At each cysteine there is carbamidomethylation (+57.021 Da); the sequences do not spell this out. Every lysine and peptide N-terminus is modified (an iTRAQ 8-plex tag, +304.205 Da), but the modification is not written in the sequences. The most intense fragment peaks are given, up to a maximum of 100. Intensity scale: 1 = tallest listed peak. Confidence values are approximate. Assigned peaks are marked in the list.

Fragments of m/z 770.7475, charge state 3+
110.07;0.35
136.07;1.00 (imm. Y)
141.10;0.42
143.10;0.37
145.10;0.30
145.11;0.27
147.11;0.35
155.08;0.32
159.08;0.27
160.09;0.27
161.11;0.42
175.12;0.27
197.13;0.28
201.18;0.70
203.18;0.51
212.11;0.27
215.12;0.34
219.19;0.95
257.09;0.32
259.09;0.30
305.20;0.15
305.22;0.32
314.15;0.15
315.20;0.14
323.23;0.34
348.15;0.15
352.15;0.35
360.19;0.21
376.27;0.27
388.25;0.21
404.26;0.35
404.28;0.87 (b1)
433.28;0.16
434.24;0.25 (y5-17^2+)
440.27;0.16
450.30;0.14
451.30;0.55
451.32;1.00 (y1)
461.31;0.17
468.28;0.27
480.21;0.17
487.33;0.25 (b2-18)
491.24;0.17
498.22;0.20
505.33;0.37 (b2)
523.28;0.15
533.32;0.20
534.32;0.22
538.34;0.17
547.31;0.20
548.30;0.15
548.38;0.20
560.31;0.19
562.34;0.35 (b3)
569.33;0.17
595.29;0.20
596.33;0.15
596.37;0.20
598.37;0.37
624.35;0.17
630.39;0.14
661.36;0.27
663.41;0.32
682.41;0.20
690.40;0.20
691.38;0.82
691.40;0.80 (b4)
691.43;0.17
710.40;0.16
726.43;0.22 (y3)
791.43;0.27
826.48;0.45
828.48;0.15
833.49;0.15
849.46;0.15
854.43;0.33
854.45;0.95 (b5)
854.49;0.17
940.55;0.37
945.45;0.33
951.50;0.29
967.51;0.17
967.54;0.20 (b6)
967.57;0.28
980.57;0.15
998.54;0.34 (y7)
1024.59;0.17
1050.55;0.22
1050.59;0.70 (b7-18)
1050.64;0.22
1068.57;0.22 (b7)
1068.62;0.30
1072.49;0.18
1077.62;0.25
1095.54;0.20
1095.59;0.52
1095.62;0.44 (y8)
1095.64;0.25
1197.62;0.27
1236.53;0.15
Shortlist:
  VTGEYLTFPGGGTQFK - 99%
Mods: only the fixed ones
Molecular formula: C93[13C]14H164N24[15N]2O30
Theoretical neutral mass: 2309.2517 Da
Precursor error: -13.4 ppm
Explained intensity: 26%
Backbone bonds with an ion: 11 of 15
Neutral mass: 2309.221 Da

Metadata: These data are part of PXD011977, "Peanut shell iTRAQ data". Biological source: Arachis hypogaea. Recorded for this sample: run type: fraction series; material: shell; extract: high-pH reversed-phase peptide fraction; itraq channels: mixed treatment conditions. The sample was digested using trypsin. Instrument for these spectra: TripleTOF 5600.